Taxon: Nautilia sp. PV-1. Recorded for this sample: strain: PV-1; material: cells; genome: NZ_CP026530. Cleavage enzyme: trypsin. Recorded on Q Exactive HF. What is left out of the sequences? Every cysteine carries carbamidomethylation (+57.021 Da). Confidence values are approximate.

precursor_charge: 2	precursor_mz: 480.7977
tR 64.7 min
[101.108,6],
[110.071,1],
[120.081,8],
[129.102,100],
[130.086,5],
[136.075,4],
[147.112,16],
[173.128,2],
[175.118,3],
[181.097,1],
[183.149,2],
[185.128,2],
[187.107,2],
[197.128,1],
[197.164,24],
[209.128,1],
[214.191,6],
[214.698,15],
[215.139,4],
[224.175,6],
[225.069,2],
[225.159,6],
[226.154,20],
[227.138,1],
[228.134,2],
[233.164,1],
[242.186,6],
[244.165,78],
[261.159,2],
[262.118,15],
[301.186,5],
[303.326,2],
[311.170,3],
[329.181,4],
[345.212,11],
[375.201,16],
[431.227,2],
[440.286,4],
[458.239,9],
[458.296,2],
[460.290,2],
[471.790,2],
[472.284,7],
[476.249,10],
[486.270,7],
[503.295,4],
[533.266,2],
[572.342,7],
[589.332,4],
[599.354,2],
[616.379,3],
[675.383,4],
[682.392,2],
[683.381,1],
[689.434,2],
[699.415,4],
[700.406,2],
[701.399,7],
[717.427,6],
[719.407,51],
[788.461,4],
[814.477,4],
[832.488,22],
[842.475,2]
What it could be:
* KIFNLTPK (confidence 99%)
Elemental formula: C46H77N11O11
Monoisotopic mass: 959.5804 Da
Intensity explained: 83%
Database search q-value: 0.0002
From protein: S-adenosylmethionine synthase (metK, B9L8D3)
Precursor neutral mass: 959.581 Da
Interpreted peaks:
[101.108,6] (a1),
[110.071,1] (n/a),
[120.081,8] (imm F),
[129.102,100] (y1-18),
[130.086,5] (y1-17),
[136.075,4] (n/a),
[147.112,16] (y1),
[173.128,2] (n/a),
[175.118,3] (n/a),
[181.097,1] (n/a),
[183.149,2] (n/a),
[185.128,2] (n/a),
[187.107,2] (n/a),
[197.128,1] (int LT-18),
[197.164,24] (n/a),
[209.128,1] (n/a),
[214.191,6] (a2),
[214.698,15] (n/a),
[215.139,4] (int LT),
[224.175,6] (b2-18),
[225.069,2] (n/a),
[225.159,6] (b2-17),
[226.154,20] (y2-18),
[227.138,1] (y2-17),
[228.134,2] (int NL),
[233.164,1] (int IF-28),
[242.186,6] (b2),
[244.165,78] (y2),
[261.159,2] (int IF),
[262.118,15] (int FN),
[301.186,5] (n/a),
[303.326,2] (n/a),
[311.170,3] (int NLT-18),
[329.181,4] (int NLT),
[345.212,11] (y3),
[375.201,16] (int IFN),
[431.227,2] (n/a),
[440.286,4] (y4-18),
[458.239,9] (n/a),
[458.296,2] (y4),
[460.290,2] (n/a),
[471.790,2] (precursor-18(2+)),
[472.284,7] (precursor-17(2+)),
[476.249,10] (int FNLT),
[486.270,7] (b4-17),
[503.295,4] (b4),
[533.266,2] (n/a),
[572.342,7] (y5),
[589.332,4] (n/a),
[599.354,2] (b5-17),
[616.379,3] (b5),
[675.383,4] (n/a),
[682.392,2] (n/a),
[683.381,1] (n/a),
[689.434,2] (a6),
[699.415,4] (b6-18),
[700.406,2] (b6-17),
[701.399,7] (y6-18),
[717.427,6] (b6),
[719.407,51] (y6),
[788.461,4] (n/a),
[814.477,4] (b7),
[832.488,22] (y7),
[842.475,2] (n/a)